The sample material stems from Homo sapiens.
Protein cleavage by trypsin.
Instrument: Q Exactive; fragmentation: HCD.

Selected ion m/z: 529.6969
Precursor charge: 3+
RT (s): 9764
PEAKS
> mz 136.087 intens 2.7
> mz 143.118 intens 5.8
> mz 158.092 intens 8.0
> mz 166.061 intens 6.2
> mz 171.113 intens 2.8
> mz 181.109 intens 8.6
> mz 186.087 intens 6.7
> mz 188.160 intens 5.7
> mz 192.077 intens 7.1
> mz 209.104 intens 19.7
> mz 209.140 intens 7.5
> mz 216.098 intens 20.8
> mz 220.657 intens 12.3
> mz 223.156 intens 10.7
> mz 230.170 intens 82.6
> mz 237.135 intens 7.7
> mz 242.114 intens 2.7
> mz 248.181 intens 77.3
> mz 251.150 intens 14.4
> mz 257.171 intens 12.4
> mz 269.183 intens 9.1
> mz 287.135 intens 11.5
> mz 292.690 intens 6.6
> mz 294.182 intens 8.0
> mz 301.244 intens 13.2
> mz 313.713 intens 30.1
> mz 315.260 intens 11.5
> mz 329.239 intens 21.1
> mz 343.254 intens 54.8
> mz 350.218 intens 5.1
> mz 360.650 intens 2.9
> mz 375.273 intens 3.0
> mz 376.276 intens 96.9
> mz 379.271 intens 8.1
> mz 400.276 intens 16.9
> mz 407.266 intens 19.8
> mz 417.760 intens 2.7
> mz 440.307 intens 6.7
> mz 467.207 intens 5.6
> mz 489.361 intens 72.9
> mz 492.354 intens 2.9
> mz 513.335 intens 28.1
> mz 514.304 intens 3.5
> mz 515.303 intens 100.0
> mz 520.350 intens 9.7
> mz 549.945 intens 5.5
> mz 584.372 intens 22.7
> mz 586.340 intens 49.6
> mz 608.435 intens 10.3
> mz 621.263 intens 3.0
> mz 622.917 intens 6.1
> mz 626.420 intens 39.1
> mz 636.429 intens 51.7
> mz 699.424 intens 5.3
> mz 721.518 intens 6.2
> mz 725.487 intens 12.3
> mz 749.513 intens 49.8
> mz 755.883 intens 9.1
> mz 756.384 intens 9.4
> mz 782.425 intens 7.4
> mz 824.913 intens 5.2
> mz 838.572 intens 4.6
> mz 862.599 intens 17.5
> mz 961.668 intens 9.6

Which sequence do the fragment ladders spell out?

For the precursor at m/z 529.6969 in charge state 3+, the neutral mass is 1586.069 Da.

y series (read from the C-terminus; start 19.018, water plus a proton):
y1 376.276: +357.258 = K(+229.16)
y2 489.361: +113.085 = L/I
y3 626.420: +137.059 = H
y4 725.487: +99.067 = V
y5 838.572: +113.085 = L/I
MH+ - last y ion: 748.50 = an open gap

From the N-terminus, the b series, with one proton (1.007) as its origin:
b1 343.254: +342.247 = L/I with the terminal +229.16
b2 440.307: +97.053 = P
b4 636.429: +196.122 = perhaps P + V (order unknown)
b5 749.513: +113.084 = L/I
b6 862.599: +113.086 = L/I
b7 961.668: +99.069 = V
How far from the last b ion to MH+ minus water? 607.40 = an open gap

Partial sequence: [TMT6plex]-LP{196.122}LLVHLK[TMT6plex]. Leu and Ile weigh the same, so both are written L.

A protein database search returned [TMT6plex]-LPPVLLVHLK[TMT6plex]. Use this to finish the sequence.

PV accounts for the 196.122 gap (calc. 196.121).
The whole peptide comes to 1586.069 Da, against 1586.069 measured.

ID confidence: 99%
Fragment assignments:
y1: 376.276
y2: 489.361
y3: 626.420
y3++: 313.713
y4: 725.487
y5: 838.572
y9++: 622.917
b1: 343.254
b2: 440.307
b4: 636.429
b5: 749.513
b6: 862.599
b7: 961.668
a1: 315.260
a4: 608.435
a5: 721.518
int PPV: 294.182
int LVH: 350.218
int PPVL: 407.266
int PPVLL: 520.350
whole tag: 230.170